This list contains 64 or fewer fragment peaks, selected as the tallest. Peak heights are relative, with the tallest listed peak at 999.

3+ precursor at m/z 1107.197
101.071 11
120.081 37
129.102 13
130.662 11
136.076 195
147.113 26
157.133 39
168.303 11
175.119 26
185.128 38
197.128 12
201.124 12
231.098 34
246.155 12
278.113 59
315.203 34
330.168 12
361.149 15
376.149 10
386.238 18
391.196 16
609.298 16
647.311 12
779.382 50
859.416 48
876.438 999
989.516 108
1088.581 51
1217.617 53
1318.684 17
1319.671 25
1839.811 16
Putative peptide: ALYNFMLDLHVDEYNYTEVIPPYMVNR - 90%
Formula: C153H223N35O44S2 | Monoisotopic mass: 3318.5730 Da | Explained intensity: 88% | Precursor neutral mass: 3318.569 Da | Order not fixed by the main ion series: A1-L2, Y3-F5, M6-Y16, P22-N26
What each peak is: {"120.081": "imm(F)", "136.076": "imm(Y)", "157.133": "a2", "175.119": "y1", "185.128": "b2", "231.098": "TE internal", "278.113": "YN internal", "391.196": "LYN internal", "609.298": "b5", "779.382": "y6", "859.416": "y7-NH3", "876.438": "y7", "989.516": "y8", "1088.581": "y9", "1217.617": "y10", "1318.684": "y11"}

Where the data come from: Biological source: Bacillus subtilis subsp. subtilis str. 168. The enzyme used for digestion was trypsin. Run on Q Exactive.